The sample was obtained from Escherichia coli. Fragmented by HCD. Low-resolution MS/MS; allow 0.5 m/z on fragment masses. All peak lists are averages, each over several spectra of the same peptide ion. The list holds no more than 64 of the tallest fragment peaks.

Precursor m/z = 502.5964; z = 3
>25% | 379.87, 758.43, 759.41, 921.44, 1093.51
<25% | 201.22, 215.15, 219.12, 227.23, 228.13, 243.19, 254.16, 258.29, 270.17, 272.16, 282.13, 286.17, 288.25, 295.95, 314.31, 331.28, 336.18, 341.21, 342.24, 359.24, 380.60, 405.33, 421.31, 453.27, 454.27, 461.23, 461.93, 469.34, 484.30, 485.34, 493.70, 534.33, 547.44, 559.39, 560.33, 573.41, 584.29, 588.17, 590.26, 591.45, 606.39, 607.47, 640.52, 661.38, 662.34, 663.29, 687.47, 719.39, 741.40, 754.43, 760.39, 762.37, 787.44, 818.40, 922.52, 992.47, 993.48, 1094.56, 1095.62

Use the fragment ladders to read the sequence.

At charge 3+, a precursor m/z of 502.5964 gives a neutral mass of 1504.767 Da.

The y series goes from the C-terminus, and its starting value is water plus a proton (19.018):
y? 453.27: +434.25 = a gap of unknown composition
y? 590.26: +136.99 = H
y? 661.38: +71.12 = A
y? 758.43: +97.05 = P
y? 921.44: +163.01 = Y
y? 992.47: +71.03 = A
y? 1093.51: +101.04 = T
Delta mass, final y ion to intact peptide (MH+): 412.26 = a gap of unknown composition

b series, read from the N-terminus, beginning at a proton (1.007):
b2 227.23: +226.22 = a mass that would fit E + P, or L/I + L/I
b3 314.31: +87.08 = S

b 314.31 plus y 1093.51 differs from the neutral mass plus two protons by 98.96 = V

From these steps alone: [226.22]SVTAYPAH[434.25].

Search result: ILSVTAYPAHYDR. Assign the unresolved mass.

226.22 = IL (calculated 226.168)
434.25 = YDR (calculated 434.191)
Peptide mass: 1504.767 Da (calculated).

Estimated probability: 99%
Assignments: 758.43 [y6], 759.41 [y6 13C], 379.87 [y6²⁺], 1093.51 [y9], 921.44 [y7], 547.44 [y9²⁺], 295.95 [y4²⁺], 992.47 [y8], 227.23 [b2], 1094.56 [y9 13C], 461.23 [y7²⁺], 922.52 [y7 13C], 590.26 [y4], 661.38 [y5], 453.27 [y3], 993.48 [y8 13C], 741.40 [y6-NH3], 640.52 [y11²⁺], 314.31 [b3], 662.34 [y5 13C], 286.17 [a3], 272.16 [y2-H2O], 454.27 [y3 13C], 591.45 [y4 13C]